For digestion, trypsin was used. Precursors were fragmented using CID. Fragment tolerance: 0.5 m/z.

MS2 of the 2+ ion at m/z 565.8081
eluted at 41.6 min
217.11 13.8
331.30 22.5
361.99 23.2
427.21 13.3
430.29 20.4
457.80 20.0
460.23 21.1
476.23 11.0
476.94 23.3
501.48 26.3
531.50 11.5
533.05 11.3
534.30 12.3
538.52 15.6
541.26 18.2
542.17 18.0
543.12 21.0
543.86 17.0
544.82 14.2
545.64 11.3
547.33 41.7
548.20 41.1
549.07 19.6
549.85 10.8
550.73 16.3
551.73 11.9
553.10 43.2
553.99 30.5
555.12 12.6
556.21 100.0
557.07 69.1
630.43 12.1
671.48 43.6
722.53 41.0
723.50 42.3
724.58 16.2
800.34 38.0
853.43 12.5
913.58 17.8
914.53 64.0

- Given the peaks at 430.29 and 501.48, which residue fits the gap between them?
  That is a gap of 71.19, so it matches alanine (A) (residue mass 71.04).

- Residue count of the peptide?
  11 residues.

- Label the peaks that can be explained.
  y4 (430.29), y5 +A (501.48), y7 +VA (671.48), y9 +NE (914.53), y9²⁺ (457.80), b2 +SE (217.11), b4 +NE (460.23), b6 +VA (630.43), b9 +AVL (913.58), b5-H2O (541.26), y3 or b3 (331.30), y8 or b8 (800.34)

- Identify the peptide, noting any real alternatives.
  1) SENEVAAVLAK (0.99)

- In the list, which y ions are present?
  y4, y5, y7 and y9.

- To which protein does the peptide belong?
  Lethal(2) giant larvae-like protein 1 (CGI_10007347, K1PU46), residues 1294 to 1304; the same sequence is also encoded elsewhere (other genes: 1).

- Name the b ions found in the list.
  b2, b4, b6 and b9.

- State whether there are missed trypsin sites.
  None.